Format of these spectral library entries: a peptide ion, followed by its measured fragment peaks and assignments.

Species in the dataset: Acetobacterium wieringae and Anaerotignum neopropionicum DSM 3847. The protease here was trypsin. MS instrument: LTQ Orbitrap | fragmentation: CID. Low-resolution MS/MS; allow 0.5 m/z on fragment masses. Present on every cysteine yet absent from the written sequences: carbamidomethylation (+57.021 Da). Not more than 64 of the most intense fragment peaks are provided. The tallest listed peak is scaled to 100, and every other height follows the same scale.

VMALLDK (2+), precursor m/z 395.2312
1) [127.0, 2]
2) [130.1, 2]
3) [155.1, 25]
4) [157.1, 1]
5) [185.0, 2]
6) [186.2, 2]
7) [201.0, 6]
8) [203.1, 33] a2
9) [204.0, 1]
10) [214.1, 4]
11) [215.1, 2]
12) [217.1, 2]
13) [230.3, 3]
14) [230.9, 28] b2
15) [263.2, 3]
16) [278.8, 3]
17) [302.2, 4] b3
18) [309.2, 1]
19) [316.1, 2]
20) [323.4, 2]
21) [324.5, 6]
22) [327.7, 2]
23) [331.6, 1]
24) [333.2, 3]
25) [342.2, 4]
26) [349.3, 5]
27) [351.5, 3]
28) [363.1, 10]
29) [367.3, 1]
30) [375.2, 3] y3
31) [376.5, 1]
32) [377.3, 4]
33) [383.3, 2]
34) [385.7, 5]
35) [387.1, 4]
36) [388.9, 4]
37) [408.3, 4]
38) [415.2, 2] b4
39) [435.3, 2]
40) [446.5, 9]
41) [450.1, 2]
42) [454.7, 4]
43) [468.3, 3]
44) [473.5, 1]
45) [474.3, 3]
46) [477.9, 4]
47) [488.2, 10] y4
48) [490.6, 2]
49) [493.8, 5]
50) [495.3, 2]
51) [530.3, 1]
52) [532.9, 3]
53) [545.4, 2]
54) [553.6, 3]
55) [556.6, 3]
56) [559.4, 100] y5
57) [560.3, 2] y5 isotope
58) [561.7, 6]
59) [586.5, 16]
60) [587.2, 2]
61) [603.5, 6]
62) [615.0, 2]
63) [675.5, 6]
64) [690.5, 10] y6
Confidence in the match: fairly confident

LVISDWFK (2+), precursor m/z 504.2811
1) [185.1, 7] a2
2) [212.9, 16] b2
3) [213.5, 1]
4) [244.1, 2]
5) [276.3, 1]
6) [279.0, 1]
7) [281.3, 5]
8) [282.1, 2]
9) [311.9, 1]
10) [320.2, 1]
11) [385.2, 2]
12) [391.0, 3]
13) [410.2, 1]
14) [417.3, 2]
15) [418.7, 4]
16) [433.4, 2]
17) [460.1, 1]
18) [475.2, 3]
19) [476.3, 4]
20) [486.2, 10]
21) [487.4, 3]
22) [536.9, 3]
23) [559.4, 1]
24) [595.4, 1]
25) [596.8, 1]
26) [597.5, 2]
27) [666.6, 2]
28) [682.5, 17] y5
29) [690.4, 1]
30) [699.8, 2]
31) [708.7, 1]
32) [795.4, 100] y6
33) [796.4, 7] y6 isotope
34) [818.4, 2]
35) [836.5, 4]
36) [861.4, 3] b7
37) [894.8, 4]
Confidence in the match: confident